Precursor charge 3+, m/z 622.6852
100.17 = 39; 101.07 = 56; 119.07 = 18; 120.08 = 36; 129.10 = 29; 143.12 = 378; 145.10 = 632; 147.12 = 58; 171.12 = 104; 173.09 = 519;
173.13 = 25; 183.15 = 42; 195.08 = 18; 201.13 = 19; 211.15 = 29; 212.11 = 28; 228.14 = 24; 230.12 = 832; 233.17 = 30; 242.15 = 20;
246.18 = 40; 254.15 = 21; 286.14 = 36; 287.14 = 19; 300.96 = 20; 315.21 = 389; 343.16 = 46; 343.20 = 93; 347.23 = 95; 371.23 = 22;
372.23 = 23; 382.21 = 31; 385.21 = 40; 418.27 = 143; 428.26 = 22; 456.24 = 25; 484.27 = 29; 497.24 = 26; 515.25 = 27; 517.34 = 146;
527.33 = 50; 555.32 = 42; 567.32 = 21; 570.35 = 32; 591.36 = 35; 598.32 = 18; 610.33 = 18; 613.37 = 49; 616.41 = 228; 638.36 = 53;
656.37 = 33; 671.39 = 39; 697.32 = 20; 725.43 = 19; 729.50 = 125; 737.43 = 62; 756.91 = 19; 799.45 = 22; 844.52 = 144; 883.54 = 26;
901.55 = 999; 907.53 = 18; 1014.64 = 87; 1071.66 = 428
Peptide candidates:
  RIVSNTPEGLTYLAFGK | 60%
  other | 40%
Precursor neutral mass: 1865.034 Da
Ion assignments:
100.17 = 39 unassigned; 101.07 = 56 unassigned; 119.07 = 18 unassigned; 120.08 = 36 imm(F); 129.10 = 29 y1-H2O; 143.12 = 378 unassigned; 145.10 = 632 unassigned; 147.12 = 58 y1; 171.12 = 104 unassigned; 173.09 = 519 unassigned;
173.13 = 25 unassigned; 183.15 = 42 unassigned; 195.08 = 18 unassigned; 201.13 = 19 unassigned; 211.15 = 29 unassigned; 212.11 = 28 unassigned; 228.14 = 24 unassigned; 230.12 = 832 unassigned; 233.17 = 30 unassigned; 242.15 = 20 unassigned;
246.18 = 40 unassigned; 254.15 = 21 unassigned; 286.14 = 36 unassigned; 287.14 = 19 unassigned; 300.96 = 20 unassigned; 315.21 = 389 unassigned; 343.16 = 46 unassigned; 343.20 = 93 unassigned; 347.23 = 95 unassigned; 371.23 = 22 unassigned;
372.23 = 23 unassigned; 382.21 = 31 unassigned; 385.21 = 40 unassigned; 418.27 = 143 unassigned; 428.26 = 22 unassigned; 456.24 = 25 unassigned; 484.27 = 29 unassigned; 497.24 = 26 unassigned; 515.25 = 27 unassigned; 517.34 = 146 unassigned;
527.33 = 50 unassigned; 555.32 = 42 unassigned; 567.32 = 21 unassigned; 570.35 = 32 unassigned; 591.36 = 35 unassigned; 598.32 = 18 y11++; 610.33 = 18 unassigned; 613.37 = 49 unassigned; 616.41 = 228 unassigned; 638.36 = 53 unassigned;
656.37 = 33 unassigned; 671.39 = 39 b6; 697.32 = 20 unassigned; 725.43 = 19 unassigned; 729.50 = 125 unassigned; 737.43 = 62 unassigned; 756.91 = 19 unassigned; 799.45 = 22 y7; 844.52 = 144 unassigned; 883.54 = 26 unassigned;
901.55 = 999 unassigned; 907.53 = 18 unassigned; 1014.64 = 87 unassigned; 1071.66 = 428 unassigned

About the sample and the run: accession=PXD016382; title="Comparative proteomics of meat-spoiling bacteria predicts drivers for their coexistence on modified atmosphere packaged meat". Sample details: material: bacterial cells; medium: meat simulation medium; time: exponential growth phase. Cleavage enzyme: trypsin. The instrument in this experiment was Q Exactive HF-X; ions were fragmented by HCD.